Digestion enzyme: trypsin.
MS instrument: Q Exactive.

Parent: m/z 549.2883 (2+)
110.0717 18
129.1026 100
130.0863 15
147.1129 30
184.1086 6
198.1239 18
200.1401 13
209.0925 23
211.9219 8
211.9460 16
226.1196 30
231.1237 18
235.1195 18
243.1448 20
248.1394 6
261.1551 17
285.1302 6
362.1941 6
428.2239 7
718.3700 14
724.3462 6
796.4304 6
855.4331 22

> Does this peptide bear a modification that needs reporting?
The answer is no.

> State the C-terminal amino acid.
K = lysine.

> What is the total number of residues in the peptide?
The peptide is 9 residues long.

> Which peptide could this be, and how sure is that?
1) NKHTENLNK	99%

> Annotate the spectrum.
129.1026 (y1-H2O+), 147.1129 (y1+), 226.1196 (b2-NH3+), 855.4331 (y7+), 243.1448 (b2+), 110.0717 (imm(H)), 261.1551 (y2+), 130.0863 (y1-NH3+), 718.3700 (y6+), 428.2239 (y7++), 362.1941 (b3-H2O+), 724.3462 (b6+)

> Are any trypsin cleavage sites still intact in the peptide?
Cleavage did not occur after K2; the total is 1.

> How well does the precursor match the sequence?
m/z calculated: 549.2885. Resulting error: -0.4 ppm.

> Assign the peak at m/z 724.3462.
The annotation at m/z 724.3462 is b6+, which stands for the first 6 residues (NKHTEN), charge 1+.

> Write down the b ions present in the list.
b2 and b6.